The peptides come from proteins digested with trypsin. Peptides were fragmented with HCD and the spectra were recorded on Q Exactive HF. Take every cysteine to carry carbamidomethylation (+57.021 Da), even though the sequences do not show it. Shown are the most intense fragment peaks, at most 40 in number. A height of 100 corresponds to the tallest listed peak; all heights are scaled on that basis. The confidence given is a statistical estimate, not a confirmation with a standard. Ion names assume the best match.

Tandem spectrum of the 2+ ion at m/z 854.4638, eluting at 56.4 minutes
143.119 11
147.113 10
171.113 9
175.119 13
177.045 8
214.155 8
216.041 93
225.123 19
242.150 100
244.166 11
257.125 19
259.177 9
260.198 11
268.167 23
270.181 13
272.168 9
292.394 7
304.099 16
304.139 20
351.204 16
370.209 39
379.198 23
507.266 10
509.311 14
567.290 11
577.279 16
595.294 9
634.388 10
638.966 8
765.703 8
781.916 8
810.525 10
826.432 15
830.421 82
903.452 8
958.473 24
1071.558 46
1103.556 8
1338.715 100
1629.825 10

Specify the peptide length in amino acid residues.
15 residues.

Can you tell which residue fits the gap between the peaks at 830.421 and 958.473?
gap=128.052; residue=glutamine (Q); residue mass=128.059

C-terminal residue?
R, arginine.

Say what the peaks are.
175.119 y1+ | 272.168 y2+ | 830.421 y7+ | 958.473 y8+ | 1071.558 y9+ | 1338.715 y12+ | 242.150 b2+ | 370.209 b3+ | 225.123 b2-NH3+ | 214.155 a2+ | 143.119 int(AV-CO) | 171.113 int(AV) | 257.125 int(QQ) | 268.167 int(PAV) | 509.311 int(PAVLQ)

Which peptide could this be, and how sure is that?
LQQPAVLQPLTSCPR, probability 99%

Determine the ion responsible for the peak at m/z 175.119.
m/z: 175.119 | Ion: y1+ | Description: the last residue (R), charge 1+

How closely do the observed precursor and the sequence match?
The calculated m/z equals 854.4642; accordingly, the error equals -0.4 ppm.